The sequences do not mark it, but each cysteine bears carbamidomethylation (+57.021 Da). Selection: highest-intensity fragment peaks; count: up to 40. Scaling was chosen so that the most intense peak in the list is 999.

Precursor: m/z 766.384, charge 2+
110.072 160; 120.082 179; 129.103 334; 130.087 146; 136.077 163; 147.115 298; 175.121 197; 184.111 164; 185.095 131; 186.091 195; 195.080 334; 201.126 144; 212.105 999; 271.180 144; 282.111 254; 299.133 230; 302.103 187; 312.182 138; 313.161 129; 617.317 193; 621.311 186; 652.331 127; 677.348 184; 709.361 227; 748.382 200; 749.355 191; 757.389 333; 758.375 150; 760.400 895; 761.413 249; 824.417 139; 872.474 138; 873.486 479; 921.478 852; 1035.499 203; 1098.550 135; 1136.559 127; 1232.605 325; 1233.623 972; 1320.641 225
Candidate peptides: {"NPSPTNPFSSDLQK": 0.99}
PTMs: none
Calculated mass: 1530.7314 Da
Matched intensity: 56%
Protein: Protein numb homolog (NUMB, P49757)
Termini: one end was not made by the enzyme
Peak annotations: 212.105 = b2 | 1233.623 = y11 | 921.478 = y8 | 195.080 = b2-NH3 | 129.103 = y1-H2O | 147.115 = y1 | 282.111 = b3-NH3 | 299.133 = b3 | 709.361 = y13^2 | 1320.641 = y12 | 1035.499 = y9 | 617.317 = y11^2 | 677.348 = y6 | 120.082 = imm. F | 184.111 = a2 | 130.087 = y1-NH3 | 824.417 = y7 | 185.095 = int(PS) | 1136.559 = y10

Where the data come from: The sample derives from Homo sapiens. Recorded for this sample: strain: HK-2; material: cells. Digestion of the proteins employed trypsin. Instrument and fragmentation method: Q Exactive, HCD.